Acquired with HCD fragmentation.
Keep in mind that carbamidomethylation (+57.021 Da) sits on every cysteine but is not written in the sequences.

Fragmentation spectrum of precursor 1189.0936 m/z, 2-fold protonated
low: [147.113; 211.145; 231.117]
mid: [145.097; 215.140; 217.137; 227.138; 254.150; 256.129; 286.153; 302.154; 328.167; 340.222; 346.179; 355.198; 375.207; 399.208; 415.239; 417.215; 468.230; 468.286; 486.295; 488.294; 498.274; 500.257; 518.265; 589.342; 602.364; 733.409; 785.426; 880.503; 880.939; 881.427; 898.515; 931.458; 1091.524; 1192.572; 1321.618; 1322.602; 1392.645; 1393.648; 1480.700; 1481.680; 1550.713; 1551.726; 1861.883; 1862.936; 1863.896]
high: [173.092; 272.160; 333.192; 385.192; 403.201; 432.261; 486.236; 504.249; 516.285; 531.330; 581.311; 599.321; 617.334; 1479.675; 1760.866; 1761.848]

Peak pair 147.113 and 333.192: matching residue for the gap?
Observed 186.079, residue mass 186.079, matched to tryptophan (W).

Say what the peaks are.
y1 at 147.113, y2 at 333.192, y3 at 432.261, y4 at 531.330, y5 at 602.364, y6 at 733.409, y9 at 1091.524, y10 at 1192.572, y11 at 1321.618, y12 at 1392.645, y13 at 1479.675, y14 at 1550.713, y16 at 1760.866, y16^2+ at 880.939, y17 at 1861.883, y17^2+ at 931.458, b2 at 173.092, b3 at 272.160, b4 at 403.201, b5 at 516.285, b6 at 617.334, b9 at 898.515, y3-NH3 at 415.239, b3-H2O at 254.150, b4-H2O at 385.192, b5-H2O at 498.274, b6-H2O at 599.321, b9-H2O at 880.503, a2 at 145.097, a4 at 375.207, a5 at 488.294, a6 at 589.342, internal PL at 211.145, internal IT at 215.140, internal VM at 231.117, internal VW at 286.153, internal AVM at 302.154, internal MIT-H2O at 328.167, internal MIT at 346.179, y12 13C at 1393.648, y14 13C at 1551.726

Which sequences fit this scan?
1. TAVMITPLASAETNEDMAVVWK (0.99)